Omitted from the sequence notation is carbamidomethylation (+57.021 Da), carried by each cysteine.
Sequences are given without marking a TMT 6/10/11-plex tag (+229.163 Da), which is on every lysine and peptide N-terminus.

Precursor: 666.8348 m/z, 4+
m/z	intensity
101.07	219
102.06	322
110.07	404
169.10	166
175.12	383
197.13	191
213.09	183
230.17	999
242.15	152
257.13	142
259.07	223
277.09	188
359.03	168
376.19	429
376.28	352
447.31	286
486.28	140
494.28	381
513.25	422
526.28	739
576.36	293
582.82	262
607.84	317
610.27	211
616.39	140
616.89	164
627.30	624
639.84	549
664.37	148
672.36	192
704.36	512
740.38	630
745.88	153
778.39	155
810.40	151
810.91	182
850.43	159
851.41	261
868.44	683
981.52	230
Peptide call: KM[+31.9898]EGDLNEM[+15.9949]EIQLNHSNR
How sure: good
Modified residues: dioxidation on M2 and oxidation on M9
Formula: C103[13C]8H184N30[15N]2O39S2
Bonds covered: 11 of 17
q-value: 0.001
Neutral mass: 2663.310 Da
Residues the ladder does not order: K1-D5, M9-E10, S16-N17
Peak annotations: 230.17 -> intact tag, 526.28 -> b5++, 868.44 -> y7, 740.38 -> y6, 627.30 -> y5, 639.84 -> b7++, 704.36 -> b8++, 376.19 -> y3, 513.25 -> y4, 110.07 -> imm. H, 175.12 -> y1, 102.06 -> imm. E, 582.82 -> b6++, 851.41 -> y7-NH3, 981.52 -> y8, 259.07 -> internal-EM[+15.9949]-H2O, 101.07 -> imm. Q, 610.27 -> y5-NH3, 277.09 -> internal-EM[+15.9949], 850.43 -> y7-H2O, 242.15 -> internal-IQ, 257.13 -> y4++

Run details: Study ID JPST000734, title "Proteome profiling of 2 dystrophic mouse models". The sample was sourced from Mus musculus. Experimental condition: strain: C57BL/6 background; material: tibialis anterior muscle; health: mixed: healthy and Duchenne muscular dystrophy models; time: 16 weeks of age; multiplexed genotypes: wild type, mdx, mdx52 (3 mice each); fraction: IEF fraction 69. Proteins were cut into peptides with trypsin. The instrument was Q Exactive, and the fragmentation method was HCD.